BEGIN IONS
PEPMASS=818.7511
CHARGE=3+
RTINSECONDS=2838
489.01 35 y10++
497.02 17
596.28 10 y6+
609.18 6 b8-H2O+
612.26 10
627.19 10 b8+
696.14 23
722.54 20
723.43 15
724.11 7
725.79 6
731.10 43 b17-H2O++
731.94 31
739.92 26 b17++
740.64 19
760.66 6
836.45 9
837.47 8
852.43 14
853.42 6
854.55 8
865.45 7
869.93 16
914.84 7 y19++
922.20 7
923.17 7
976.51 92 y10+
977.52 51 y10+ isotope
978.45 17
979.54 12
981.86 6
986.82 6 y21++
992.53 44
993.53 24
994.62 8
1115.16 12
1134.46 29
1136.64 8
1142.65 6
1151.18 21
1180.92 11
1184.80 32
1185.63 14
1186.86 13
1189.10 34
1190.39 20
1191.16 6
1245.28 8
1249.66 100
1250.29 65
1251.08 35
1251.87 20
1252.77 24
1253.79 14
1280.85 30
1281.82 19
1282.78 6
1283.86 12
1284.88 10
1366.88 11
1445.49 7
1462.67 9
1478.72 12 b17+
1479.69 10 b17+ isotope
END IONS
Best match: GPP[+15.9949]GSAGSPGKDGLNGLP[+15.9949]GPIGPP[+15.9949]GPR
ID confidence: 10%
Alternatives: GPP[+15.9949]GSAGSPGKDGLNGLPGPIGPP[+15.9949]GP[+15.9949]R, 5%; GPP[+15.9949]GSAGSPGKDGLNGLPGPIGP[+15.9949]P[+15.9949]GPR, 5%
Measured neutral mass: 2453.231 Da

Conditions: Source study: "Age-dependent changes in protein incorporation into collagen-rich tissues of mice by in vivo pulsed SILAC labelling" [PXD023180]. Taxonomy: Mus musculus. The sample: treatment: pulsed SILAC heavy lysine diet. Digestion: trypsin. These are CID spectra. Fragment m/z values are accurate only to about 0.5.